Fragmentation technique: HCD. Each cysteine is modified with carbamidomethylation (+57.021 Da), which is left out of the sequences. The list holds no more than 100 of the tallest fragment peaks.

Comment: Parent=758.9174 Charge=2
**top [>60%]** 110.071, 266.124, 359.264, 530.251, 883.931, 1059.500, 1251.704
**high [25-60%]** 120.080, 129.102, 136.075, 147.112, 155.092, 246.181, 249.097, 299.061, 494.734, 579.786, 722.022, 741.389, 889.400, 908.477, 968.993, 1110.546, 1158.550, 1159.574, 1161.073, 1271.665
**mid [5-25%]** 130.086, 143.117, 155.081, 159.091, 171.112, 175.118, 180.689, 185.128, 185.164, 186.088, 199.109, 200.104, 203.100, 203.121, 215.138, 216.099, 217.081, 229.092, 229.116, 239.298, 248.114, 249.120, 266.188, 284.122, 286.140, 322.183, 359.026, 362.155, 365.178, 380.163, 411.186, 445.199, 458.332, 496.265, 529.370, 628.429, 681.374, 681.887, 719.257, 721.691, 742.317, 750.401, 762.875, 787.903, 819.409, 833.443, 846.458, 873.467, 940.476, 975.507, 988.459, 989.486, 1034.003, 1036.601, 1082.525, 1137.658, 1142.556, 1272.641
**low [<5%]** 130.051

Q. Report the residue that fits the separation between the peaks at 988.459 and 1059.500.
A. Gap: 71.041 | Match: alanine (A) | Residue mass: 71.037

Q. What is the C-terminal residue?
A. It is lysine (K).

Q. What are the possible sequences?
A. HQNTGGFFVAVLVK
Conf.: very strong

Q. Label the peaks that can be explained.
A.
mz,ion
110.071,imm. H
120.080,imm. F
129.102,y1-H2O
130.086,y1-NH3
143.117,int VA-CO
147.112,y1
171.112,int VA
216.099,int NT
246.181,y2
248.114,b2-H2O
249.097,b2-NH3
266.124,b2
359.264,y3
362.155,b3-H2O
380.163,b3
445.199,b8++
458.332,y4
494.734,b9++
529.370,y5
530.251,b10++
579.786,b11++
628.429,y6
681.374,y13-H2O++
742.317,b7
750.401,parent-NH3++
889.400,b8
988.459,b9
1059.500,b10
1137.658,y11
1158.550,b11
1251.704,y12

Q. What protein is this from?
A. RNA cytosine C(5)-methyltransferase NSUN2 (NSUN2, Q08J23), residues 416 to 429.